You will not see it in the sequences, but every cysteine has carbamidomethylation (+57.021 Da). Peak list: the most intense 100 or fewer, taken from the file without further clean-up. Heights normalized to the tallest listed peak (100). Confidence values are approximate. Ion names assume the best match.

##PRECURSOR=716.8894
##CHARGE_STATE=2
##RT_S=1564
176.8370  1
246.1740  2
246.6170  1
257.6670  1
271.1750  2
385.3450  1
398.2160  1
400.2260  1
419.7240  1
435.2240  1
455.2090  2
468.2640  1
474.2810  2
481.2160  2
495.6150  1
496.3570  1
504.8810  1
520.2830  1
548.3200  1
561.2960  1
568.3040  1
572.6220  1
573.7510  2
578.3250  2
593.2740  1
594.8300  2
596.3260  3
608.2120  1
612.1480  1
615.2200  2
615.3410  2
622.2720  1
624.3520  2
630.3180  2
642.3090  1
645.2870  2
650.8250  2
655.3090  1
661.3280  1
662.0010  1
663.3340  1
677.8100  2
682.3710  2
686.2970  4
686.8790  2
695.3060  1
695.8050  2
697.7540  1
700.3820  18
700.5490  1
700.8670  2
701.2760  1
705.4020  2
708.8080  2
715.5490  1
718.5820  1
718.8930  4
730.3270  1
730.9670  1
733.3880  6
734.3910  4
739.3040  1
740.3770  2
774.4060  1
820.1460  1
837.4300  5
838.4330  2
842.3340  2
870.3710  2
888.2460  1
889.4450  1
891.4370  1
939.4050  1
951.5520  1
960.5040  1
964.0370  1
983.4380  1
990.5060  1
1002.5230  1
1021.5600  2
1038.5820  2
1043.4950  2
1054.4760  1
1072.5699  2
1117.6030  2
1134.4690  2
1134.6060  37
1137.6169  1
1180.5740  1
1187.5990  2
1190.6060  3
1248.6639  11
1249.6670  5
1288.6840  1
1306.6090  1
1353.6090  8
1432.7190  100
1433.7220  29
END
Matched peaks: y4 at 474.2810; y6 +PE at 700.3820; y7 +H at 837.4300; y10 +PSI at 1134.6060; y11++ +L at 624.3520; b6 at 596.3260; b7 +H at 733.3880; b10 +PEI at 1072.5699; b11 +D at 1187.5990; y6-H2O at 682.3710; y11-H2O++ at 615.3410; b6-H2O at 578.3250; a3 at 271.1750; a7 at 705.4020; int PEID at 455.2090; int PSIHPE at 661.3280; b7 iso1 at 734.3910; y7 iso1 at 838.4330
Candidates, best first: {"ANLPSIHPEIDVK": "confident, 99%"}
Elemental formula: C64H105N17O20
Bond coverage: 7 of 12
From protein: DEAD/DEAH box helicase (PDIGIT_LOCUS3106, A0A9W4U756)
Residues: 125-137
Neutral mass: 1431.764 Da

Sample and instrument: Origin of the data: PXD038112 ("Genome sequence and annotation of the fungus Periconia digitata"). Biological source: Periconia digitata. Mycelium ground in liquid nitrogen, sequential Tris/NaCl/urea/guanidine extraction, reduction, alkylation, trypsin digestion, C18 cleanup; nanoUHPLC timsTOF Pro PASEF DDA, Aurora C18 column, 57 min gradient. The sample: strain: Y3 (CNCM I-4278); material: mycelium. Proteolytic enzyme: trypsin. Instrument used: timsTOF Pro.